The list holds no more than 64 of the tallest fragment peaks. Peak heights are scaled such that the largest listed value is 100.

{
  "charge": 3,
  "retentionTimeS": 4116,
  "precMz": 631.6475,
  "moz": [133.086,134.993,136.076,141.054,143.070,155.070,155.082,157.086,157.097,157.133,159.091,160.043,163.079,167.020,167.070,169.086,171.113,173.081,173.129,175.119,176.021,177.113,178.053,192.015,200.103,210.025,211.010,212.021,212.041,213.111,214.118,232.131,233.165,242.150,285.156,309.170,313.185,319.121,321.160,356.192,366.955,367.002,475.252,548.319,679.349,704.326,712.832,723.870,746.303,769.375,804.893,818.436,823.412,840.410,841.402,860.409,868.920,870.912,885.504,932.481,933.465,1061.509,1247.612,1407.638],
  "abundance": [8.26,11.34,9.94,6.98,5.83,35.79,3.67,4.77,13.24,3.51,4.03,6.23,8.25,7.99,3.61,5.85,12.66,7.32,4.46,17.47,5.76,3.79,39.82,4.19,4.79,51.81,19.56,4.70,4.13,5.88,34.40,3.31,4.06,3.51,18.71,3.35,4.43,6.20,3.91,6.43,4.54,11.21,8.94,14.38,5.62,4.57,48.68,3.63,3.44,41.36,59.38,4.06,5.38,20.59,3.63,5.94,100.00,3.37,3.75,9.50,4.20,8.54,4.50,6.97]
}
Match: [Carbamyl]-LGAAIC[Carbamidomethyl]WENRMPLYR (prob. 45%); else [Carbamyl]-IGAAIC[Carbamidomethyl]WENRMPLYR (prob. 45%)
Leucine and isoleucine cannot be told apart here.
Observed mass: 1891.921 Da
Explained peaks (top candidate): immonium Y (136.076), b1+ (157.097), immonium W (159.091), y1+ (175.119), GAA internal (200.103), b2+ (214.118), b3+ (285.156), GAAI internal (313.185), b4+ (356.192), y7++ (475.252), y4+ (548.319), y10++ (712.832), y11++ (769.375), y12++ (804.893), y6-NH3+ (818.436), y13++ (840.410), y14-NH3++ (860.409), y14++ (868.920), y7-NH3+ (932.481), y8-NH3+ (1061.509), y10-NH3+ (1407.638)

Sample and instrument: Taxon: Arabidopsis thaliana. Sample details: strain: Col-0; material: seedlings; time: 2 weeks old. The proteins underwent trypsin digestion. Instrument and fragmentation method: Q Exactive, HCD.